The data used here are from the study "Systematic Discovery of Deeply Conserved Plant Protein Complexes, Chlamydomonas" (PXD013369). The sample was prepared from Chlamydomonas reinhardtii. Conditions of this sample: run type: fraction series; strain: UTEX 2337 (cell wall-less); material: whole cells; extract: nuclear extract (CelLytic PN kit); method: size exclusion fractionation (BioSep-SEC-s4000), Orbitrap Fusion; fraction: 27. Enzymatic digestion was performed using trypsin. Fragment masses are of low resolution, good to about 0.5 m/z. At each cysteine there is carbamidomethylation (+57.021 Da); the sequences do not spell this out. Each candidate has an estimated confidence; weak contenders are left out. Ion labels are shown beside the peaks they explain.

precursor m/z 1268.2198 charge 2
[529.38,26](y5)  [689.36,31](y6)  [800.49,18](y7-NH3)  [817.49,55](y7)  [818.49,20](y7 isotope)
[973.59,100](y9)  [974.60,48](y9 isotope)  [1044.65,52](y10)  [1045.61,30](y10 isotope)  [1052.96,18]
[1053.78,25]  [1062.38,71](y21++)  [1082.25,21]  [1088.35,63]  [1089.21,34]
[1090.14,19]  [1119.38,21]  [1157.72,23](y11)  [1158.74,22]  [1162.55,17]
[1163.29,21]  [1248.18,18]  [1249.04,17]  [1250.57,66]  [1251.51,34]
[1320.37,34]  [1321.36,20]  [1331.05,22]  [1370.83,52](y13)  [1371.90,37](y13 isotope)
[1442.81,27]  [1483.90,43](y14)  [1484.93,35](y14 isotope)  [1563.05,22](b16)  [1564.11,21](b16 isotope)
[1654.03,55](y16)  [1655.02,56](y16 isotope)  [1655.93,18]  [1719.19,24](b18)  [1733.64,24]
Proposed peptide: VSLLPTGTIGLLVNLAGVQCPSLGR
Confidence: fairly confident
Bond coverage: 10 of 24; Protein: Uncharacterized protein (CHLRE_11g477850v5, A0A2K3D8G2); Protein positions: 193-217; Taxon: Chlamydomonas reinhardtii; Observed mass: 2534.425 Da; Order not shown by the fragments: V1-L4, P5-I9, G10-L11, V13-N14, G17-V18, P21-R25